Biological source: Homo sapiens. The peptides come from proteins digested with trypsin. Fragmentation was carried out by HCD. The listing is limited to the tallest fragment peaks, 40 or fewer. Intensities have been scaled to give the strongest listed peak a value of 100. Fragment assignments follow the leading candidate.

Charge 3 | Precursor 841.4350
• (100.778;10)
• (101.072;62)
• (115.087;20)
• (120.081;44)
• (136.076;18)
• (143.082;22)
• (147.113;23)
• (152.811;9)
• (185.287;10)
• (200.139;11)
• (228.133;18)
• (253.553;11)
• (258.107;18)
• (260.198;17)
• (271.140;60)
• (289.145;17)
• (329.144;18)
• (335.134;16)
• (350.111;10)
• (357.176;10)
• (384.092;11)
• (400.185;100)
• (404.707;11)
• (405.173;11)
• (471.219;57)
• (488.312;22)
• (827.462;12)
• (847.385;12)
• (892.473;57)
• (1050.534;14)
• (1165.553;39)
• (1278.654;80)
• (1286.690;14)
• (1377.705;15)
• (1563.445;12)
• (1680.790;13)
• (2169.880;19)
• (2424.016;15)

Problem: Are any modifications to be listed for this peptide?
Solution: Yes, the peptide bears carbamylation on the N-terminus.

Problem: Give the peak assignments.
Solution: y1+ +K = 147.113 | y2+ +I = 260.198 | y4+ +LD = 488.312 | y7+ +FEQ = 892.473 | y9+ +SA = 1050.534 | y10+ +D = 1165.553 | y11+ +L = 1278.654 | y12+ +V = 1377.705 | b1+ +[Carbamyl]-V = 143.082 | b2+ +Q = 271.140 | b3+ +E = 400.185 | b4+ +A = 471.219 | b7+ +VNY = 847.385 | a1+ = 115.087 | int. QV-CO = 200.139 | int. QV = 228.133 | int. QE = 258.107 | int. QEA = 329.144 | int. NYG = 335.134 | int. QLD = 357.176 | imm(Q) = 101.072 | imm(F) = 120.081 | imm(Y) = 136.076

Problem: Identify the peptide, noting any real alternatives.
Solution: [Carbamyl]-VQEAVNYGLQVLDSAFEQLDIK
Confidence: 0.99
Close rivals: none

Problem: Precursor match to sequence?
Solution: The m/z calculates to 841.4306, so the error is +5.2 ppm.

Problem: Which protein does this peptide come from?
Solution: WASH complex subunit 2A (WASHC2A, Q641Q2), residues 133 to 154 (shared; other genes: 1).

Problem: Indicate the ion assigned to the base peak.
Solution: You are looking at b3+ at m/z 400.185, which corresponds to the first 3 residues (VQE), charge 1+.

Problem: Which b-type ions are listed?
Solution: b1, b2, b3, b4 and b7.